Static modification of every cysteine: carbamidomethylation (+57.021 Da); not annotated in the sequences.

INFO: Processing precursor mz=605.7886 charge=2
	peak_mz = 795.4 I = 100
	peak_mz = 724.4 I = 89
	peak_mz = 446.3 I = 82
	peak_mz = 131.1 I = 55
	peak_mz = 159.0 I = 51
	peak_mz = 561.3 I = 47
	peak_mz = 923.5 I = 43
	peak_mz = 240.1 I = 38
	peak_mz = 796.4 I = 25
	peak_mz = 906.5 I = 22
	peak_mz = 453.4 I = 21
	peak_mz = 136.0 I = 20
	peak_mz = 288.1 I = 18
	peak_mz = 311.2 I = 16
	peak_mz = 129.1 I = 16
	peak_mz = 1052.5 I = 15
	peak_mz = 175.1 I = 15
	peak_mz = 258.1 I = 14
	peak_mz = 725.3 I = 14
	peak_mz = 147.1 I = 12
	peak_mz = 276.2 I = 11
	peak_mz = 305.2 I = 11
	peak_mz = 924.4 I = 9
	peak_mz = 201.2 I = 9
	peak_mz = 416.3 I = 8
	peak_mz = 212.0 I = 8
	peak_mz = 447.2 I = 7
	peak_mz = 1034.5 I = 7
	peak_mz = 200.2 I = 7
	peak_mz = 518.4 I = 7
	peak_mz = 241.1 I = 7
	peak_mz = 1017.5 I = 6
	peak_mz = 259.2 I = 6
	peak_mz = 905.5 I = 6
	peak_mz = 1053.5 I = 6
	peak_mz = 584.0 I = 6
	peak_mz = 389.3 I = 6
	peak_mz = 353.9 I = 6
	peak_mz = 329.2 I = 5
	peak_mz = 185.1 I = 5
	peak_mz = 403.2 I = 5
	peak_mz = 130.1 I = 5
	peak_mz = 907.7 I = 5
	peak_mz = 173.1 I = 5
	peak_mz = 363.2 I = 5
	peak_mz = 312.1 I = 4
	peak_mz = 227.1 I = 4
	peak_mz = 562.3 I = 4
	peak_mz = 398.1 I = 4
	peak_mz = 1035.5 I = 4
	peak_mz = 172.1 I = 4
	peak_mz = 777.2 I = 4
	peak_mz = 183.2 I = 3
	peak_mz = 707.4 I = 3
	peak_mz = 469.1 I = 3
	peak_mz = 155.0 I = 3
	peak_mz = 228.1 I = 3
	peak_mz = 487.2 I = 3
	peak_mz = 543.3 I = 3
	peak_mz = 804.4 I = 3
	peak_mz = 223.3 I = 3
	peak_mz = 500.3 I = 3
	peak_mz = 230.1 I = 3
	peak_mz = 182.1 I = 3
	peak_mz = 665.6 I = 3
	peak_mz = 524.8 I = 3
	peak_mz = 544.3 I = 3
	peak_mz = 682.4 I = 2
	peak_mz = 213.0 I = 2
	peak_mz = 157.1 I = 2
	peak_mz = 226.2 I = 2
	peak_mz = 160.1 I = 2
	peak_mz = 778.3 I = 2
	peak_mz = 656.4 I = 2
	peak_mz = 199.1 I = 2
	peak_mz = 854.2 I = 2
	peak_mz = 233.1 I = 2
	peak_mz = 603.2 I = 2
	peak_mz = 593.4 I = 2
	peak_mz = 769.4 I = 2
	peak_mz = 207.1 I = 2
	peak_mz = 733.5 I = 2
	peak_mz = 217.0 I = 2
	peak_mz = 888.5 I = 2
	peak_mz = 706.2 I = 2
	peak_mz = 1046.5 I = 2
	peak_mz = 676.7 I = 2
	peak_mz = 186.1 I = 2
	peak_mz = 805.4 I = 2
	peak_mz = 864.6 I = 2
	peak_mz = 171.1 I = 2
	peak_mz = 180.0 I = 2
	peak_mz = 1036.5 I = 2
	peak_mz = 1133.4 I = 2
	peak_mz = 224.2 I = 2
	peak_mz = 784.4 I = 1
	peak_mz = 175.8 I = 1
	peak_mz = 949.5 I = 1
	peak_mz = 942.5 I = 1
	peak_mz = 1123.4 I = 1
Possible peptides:
#1 SAEQAYDGLTR (0.99)
Mods: none
Theoretical neutral mass: 1209.5626 Da
Mass error: +0.1 ppm
Intensity explained: 70%
Backbone bonds with an ion: 9 of 10
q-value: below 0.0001
Protein match: Short chain dehydrogenase (MSMEG_3619, A0QYD4)
Organism: Mycolicibacterium smegmatis
Observed mass: 1209.563 Da
Residues the ladder does not order: S1-A2
Ion assignments: 131.1 = a2 | 136.0 = imm(Y) | 157.1 = y1-18 | 159.0 = b2 | 175.1 = y1 | 258.1 = y2-18 | 276.2 = y2 | 288.1 = b3 | 389.3 = y3 | 416.3 = b4 | 446.3 = y4 | 447.2 = y4 isotope | 453.4 = y8-18^2 | 487.2 = b5 | 543.3 = y5-18 | 561.3 = y5 | 707.4 = y6-17 | 724.4 = y6 | 725.3 = y6 isotope | 795.4 = y7 | 796.4 = y7 isotope | 804.4 = b8-18 | 905.5 = y8-18 | 906.5 = y8-17 | 907.7 = y8-17 isotope | 923.5 = y8 | 924.4 = y8 isotope | 1034.5 = y9-18 | 1052.5 = y9 | 1053.5 = y9 isotope

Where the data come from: The sample was obtained from Mycolicibacterium smegmatis. Conditions of this sample: material: whole cells; medium: Middlebrook 7H9; time: mid-exponential phase (OD600 0.8); genotype: nagA deletion mutant. Digestion: trypsin. Run on Orbitrap Fusion. Expect fragment mass errors of up to 0.5 m/z.